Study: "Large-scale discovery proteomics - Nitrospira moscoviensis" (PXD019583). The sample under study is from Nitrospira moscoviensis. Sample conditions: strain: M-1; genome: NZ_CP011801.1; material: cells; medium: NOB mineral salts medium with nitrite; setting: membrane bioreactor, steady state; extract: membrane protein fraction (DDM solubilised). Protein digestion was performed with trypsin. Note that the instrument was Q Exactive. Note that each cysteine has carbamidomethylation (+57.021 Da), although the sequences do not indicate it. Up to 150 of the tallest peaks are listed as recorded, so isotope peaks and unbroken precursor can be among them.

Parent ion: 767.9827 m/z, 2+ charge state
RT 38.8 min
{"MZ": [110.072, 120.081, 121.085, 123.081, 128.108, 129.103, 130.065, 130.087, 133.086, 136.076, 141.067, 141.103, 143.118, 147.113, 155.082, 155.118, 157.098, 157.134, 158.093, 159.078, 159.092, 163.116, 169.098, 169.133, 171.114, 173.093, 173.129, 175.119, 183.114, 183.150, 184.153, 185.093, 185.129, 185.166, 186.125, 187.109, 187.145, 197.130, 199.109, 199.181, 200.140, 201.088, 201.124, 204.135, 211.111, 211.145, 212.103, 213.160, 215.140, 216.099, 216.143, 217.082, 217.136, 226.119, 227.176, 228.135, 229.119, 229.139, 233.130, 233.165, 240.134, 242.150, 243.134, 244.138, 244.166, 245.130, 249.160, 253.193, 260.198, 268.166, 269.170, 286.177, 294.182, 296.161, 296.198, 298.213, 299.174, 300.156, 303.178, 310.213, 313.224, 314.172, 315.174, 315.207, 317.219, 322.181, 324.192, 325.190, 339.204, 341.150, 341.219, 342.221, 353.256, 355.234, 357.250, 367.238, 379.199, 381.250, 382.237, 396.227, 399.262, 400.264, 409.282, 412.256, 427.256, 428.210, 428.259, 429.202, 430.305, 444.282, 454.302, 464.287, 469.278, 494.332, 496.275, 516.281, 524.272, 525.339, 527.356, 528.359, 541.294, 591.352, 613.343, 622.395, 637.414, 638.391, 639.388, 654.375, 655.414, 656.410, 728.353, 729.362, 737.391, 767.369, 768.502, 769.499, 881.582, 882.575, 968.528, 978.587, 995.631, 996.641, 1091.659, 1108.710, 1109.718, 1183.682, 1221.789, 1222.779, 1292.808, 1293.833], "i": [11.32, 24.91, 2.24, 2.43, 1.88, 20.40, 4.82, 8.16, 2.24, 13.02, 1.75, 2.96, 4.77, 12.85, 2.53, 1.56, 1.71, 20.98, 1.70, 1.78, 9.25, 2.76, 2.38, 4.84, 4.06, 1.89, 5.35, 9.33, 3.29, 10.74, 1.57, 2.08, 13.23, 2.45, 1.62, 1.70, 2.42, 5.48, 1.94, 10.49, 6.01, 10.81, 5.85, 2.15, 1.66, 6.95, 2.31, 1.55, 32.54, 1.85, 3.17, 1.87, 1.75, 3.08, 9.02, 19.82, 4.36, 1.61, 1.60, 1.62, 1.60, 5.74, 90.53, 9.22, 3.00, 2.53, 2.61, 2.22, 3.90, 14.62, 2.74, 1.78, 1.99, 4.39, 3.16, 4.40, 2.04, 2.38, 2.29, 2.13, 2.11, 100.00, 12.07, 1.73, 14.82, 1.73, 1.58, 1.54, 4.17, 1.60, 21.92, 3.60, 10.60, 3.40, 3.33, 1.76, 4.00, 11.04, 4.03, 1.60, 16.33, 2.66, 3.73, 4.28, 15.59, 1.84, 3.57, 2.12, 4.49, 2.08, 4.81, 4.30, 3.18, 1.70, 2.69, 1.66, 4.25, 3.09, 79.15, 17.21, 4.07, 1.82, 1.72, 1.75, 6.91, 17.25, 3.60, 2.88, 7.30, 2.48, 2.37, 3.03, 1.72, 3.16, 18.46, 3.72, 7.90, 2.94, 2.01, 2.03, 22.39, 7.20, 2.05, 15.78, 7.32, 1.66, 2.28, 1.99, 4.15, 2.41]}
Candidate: IEAIINLLQPLGIK, 99%
Calculated monoisotopic mass: 1533.9494 Da | Precursor error: +0.9 ppm | Explained intensity: 70% | Cleavages seen: 11 of 13 | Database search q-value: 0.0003 | Species: Nitrospira moscoviensis | Neutral mass: 1533.951 Da
Fragment annotation: 147.113 y1 | 260.198 y2 | 317.219 y3 | 430.305 y4 | 527.356 y5 | 655.414 y6 | 881.582 y8 | 995.631 y9 | 1108.710 y10 | 1221.789 y11 | 243.134 b2 | 314.172 b3 | 427.256 b4 | 654.375 b6 | 129.103 y1-H2O | 130.087 y1-NH3 | 638.391 y6-NH3 | 296.161 b3-H2O | 215.140 a2 | 286.177 a3 | 399.262 a4 | 143.118 internal-LG-CO | 157.134 internal-AI-CO | 171.114 internal-LG | 173.093 internal-EA-CO | 183.150 internal-PL-CO | 185.129 internal-AI | 199.181 internal-II-CO | 200.140 internal-IN-CO | 201.088 internal-EA | 211.145 internal-PL | 226.119 internal-QP | 227.176 internal-II | 228.135 internal-IN | 242.150 internal-LQ | 268.166 internal-PLG | 298.213 internal-AII | 339.204 internal-LQP | 341.219 internal-IIN | 355.234 internal-LLQ | 381.250 internal-PLGI | 396.227 internal-QPLG | 412.256 internal-AIIN | 454.302 internal-IINL | 469.278 internal-NLLQ | 184.153 internal-PL-CO iso1 | 216.143 a2 iso1 | 229.139 internal-IN iso1 | 244.138 b2 iso1 | 269.170 internal-PLG iso1 | 315.174 b3 iso1 | 342.221 internal-IIN iso1 | 400.264 a4 iso1 | 428.259 b4 iso1 | 528.359 y5 iso1 | 996.641 y9 iso1 | 1109.718 y10 iso1